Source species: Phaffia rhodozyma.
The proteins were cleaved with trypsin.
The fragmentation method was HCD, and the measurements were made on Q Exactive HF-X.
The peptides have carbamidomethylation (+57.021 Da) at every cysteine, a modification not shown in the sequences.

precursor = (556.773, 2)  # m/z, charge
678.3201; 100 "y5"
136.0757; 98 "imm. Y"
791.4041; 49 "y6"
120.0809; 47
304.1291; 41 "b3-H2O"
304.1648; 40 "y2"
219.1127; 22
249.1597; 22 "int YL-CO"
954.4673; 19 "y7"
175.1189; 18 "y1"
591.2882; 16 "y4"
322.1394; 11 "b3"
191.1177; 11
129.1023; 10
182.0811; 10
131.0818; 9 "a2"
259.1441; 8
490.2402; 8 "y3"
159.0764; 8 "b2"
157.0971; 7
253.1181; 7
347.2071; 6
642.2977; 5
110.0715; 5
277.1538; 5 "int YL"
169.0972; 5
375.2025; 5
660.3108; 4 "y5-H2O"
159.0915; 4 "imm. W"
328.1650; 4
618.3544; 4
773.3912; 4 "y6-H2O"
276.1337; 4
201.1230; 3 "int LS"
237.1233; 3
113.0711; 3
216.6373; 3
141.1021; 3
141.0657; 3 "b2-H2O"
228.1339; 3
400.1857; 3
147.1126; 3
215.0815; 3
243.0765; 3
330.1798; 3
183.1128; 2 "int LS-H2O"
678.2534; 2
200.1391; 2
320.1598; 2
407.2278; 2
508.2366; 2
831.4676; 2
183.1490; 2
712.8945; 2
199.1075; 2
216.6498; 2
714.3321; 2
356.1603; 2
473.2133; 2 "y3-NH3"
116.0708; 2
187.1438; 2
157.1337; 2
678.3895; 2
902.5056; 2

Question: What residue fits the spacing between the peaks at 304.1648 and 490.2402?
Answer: Spacing 186.0754 -> tryptophan (W), residue mass 186.0793.

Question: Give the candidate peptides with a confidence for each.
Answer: {"GTYLSTWER": "99%"}

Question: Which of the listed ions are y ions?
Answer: y1, y2, y3, y4, y5, y6 and y7.

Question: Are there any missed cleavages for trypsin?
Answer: Zero.